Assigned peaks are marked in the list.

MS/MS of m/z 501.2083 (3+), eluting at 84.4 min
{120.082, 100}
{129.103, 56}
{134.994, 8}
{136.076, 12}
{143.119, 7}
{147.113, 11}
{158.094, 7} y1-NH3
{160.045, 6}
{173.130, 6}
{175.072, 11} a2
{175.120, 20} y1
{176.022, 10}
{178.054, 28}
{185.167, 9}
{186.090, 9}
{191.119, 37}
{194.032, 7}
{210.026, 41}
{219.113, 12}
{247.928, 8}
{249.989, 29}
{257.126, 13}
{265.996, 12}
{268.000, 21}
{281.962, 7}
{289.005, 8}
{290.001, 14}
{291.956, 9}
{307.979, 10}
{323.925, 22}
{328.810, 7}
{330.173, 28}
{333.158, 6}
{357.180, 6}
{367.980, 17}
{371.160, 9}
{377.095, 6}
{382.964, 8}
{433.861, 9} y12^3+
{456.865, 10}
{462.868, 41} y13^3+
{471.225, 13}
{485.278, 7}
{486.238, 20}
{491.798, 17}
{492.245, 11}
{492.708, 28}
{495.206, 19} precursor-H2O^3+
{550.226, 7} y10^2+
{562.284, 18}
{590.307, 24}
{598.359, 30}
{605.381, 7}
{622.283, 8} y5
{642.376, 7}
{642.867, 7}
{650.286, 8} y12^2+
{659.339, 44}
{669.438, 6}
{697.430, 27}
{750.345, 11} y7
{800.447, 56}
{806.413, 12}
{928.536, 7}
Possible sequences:
#1 DSSIDPVGAC[Carbamidomethyl]VGMR with a calcium ion in place of two protons (+37.947 Da); the site is not settled [40%]
Neutral mass: 1500.603 Da

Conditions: Proteins were cut into peptides with trypsin. The data come from Q Exactive.